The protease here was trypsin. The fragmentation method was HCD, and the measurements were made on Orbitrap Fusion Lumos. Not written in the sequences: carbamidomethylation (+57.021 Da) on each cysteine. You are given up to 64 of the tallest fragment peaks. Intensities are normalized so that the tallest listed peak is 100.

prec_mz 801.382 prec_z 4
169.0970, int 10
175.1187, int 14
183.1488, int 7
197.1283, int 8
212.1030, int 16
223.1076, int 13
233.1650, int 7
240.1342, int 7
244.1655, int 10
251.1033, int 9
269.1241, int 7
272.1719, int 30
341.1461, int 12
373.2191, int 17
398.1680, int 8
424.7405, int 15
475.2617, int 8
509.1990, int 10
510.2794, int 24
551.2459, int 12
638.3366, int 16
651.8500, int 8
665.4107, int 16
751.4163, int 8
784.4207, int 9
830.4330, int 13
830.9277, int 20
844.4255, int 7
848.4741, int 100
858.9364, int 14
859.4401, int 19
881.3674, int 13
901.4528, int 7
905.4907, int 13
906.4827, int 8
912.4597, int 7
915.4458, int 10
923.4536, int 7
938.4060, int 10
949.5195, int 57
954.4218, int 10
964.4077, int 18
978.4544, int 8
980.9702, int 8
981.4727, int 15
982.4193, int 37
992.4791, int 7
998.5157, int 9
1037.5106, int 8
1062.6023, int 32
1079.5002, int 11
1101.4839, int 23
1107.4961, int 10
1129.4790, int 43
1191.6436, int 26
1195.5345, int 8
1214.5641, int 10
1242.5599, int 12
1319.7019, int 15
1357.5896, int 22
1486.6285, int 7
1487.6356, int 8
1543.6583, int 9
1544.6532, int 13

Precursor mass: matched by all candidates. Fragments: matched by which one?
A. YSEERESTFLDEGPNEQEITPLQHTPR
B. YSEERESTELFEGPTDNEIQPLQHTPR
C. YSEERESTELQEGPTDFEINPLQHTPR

Answer: A, YSEERESTFLDEGPNEQEITPLQHTPR. b and y ions with a match: 26 for A, 11 for B and 11 for C.

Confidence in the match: 0.99
Peak assignments: 175.1187 y1, 212.1030 int. PN, 223.1076 a2, 251.1033 b2, 269.1241 int. GPN, 272.1719 y2, 341.1461 int. PNE, 373.2191 y3, 398.1680 int. EGPN, 424.7405 y7²⁺, 475.2617 y8²⁺, 510.2794 y4, 638.3366 y5, 651.8500 y11-NH3²⁺, 751.4163 y6, 830.4330 y14²⁺, 830.9277 y14²⁺ M+1, 848.4741 y7, 858.9364 y15²⁺, 859.4401 y15²⁺ M+1, 881.3674 b7, 923.4536 y16²⁺, 949.5195 y8, 954.4218 a8, 964.4077 b8-H2O, 980.9702 y17²⁺, 981.4727 y17²⁺ M+1, 982.4193 b8, 1037.5106 y18²⁺, 1062.6023 y9, 1101.4839 a9, 1129.4790 b9, 1191.6436 y10, 1214.5641 a10, 1242.5599 b10, 1319.7019 y11, 1357.5896 b11, 1486.6285 b12, 1487.6356 b12 M+1, 1543.6583 b13, 1544.6532 b13 M+1